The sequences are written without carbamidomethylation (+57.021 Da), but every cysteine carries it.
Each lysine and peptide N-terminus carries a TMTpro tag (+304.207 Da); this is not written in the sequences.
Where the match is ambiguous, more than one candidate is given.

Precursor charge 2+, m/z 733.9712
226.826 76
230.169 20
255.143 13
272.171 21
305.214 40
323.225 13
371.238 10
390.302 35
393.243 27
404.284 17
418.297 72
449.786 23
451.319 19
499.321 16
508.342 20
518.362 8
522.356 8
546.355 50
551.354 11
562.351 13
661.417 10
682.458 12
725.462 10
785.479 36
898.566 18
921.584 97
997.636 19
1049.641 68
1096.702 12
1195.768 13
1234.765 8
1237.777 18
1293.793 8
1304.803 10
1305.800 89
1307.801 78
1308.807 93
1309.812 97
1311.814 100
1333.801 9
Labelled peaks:
mz,ion
272.171,y2
371.238,y3
682.458,y6
921.584,y9
1049.641,y10
418.297,b1
546.355,b2
785.479,b5
898.566,b6
997.636,b7
1096.702,b8
1195.768,b9
255.143,y2-NH3
390.302,a1
518.362,a2
725.462,precursor-NH3²⁺
551.354,internal PAAIVV
305.214,intact tag
Plausible peptides:
#1 IQPAAIVVVPR (prob. 99%)
Theoretical neutral mass: 1465.9305 Da
Intensity explained: 41%
Cleavages seen: 7 of 10
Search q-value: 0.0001
From protein: Hxdroxypyruvate reductase (Bd3195, Q6MIG3)
Species: Bdellovibrio bacteriovorus
Observed mass: 1465.928 Da

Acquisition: The sample under study is from Bdellovibrio bacteriovorus HD100. The sample: strain: HD100 and K-12 MG1655; material: cell pellet; genotype: wild type; medium: Ca/HEPES buffer. The protease here was trypsin. Spectrometer: Orbitrap Fusion Lumos.